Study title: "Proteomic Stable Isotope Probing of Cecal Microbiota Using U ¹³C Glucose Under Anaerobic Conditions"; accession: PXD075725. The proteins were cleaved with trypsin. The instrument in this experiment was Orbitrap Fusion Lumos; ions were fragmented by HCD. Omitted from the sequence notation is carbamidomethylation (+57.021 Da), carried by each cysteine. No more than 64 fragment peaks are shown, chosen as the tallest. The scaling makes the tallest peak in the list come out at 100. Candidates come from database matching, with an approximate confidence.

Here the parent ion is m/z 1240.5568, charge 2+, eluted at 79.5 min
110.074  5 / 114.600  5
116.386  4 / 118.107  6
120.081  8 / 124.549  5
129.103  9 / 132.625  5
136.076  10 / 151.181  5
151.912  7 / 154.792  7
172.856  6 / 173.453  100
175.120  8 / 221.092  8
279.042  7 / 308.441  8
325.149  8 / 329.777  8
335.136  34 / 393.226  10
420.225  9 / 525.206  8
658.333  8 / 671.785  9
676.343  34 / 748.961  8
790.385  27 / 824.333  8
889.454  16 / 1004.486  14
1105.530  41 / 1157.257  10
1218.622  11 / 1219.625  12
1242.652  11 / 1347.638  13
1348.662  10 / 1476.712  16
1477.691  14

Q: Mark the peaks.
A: y1 +R (175.120), y3 +FA (393.226), y6 +PGE (676.343), y7 +N (790.385), y8 +V (889.454), y9 +D (1004.486), y10 +T (1105.530), y11 +I (1218.622), y13 +EE (1476.712), b2 +YG (221.092), b3 +N (335.136), y6-H2O (658.333), b7-NH3 (824.333), F immonium (120.081), Y immonium (136.076), y11+i (1219.625)

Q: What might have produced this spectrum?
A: YGNLFDMYEEITDVNPGEFAR
Match confidence: secure

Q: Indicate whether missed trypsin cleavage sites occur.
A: Zero missed sites.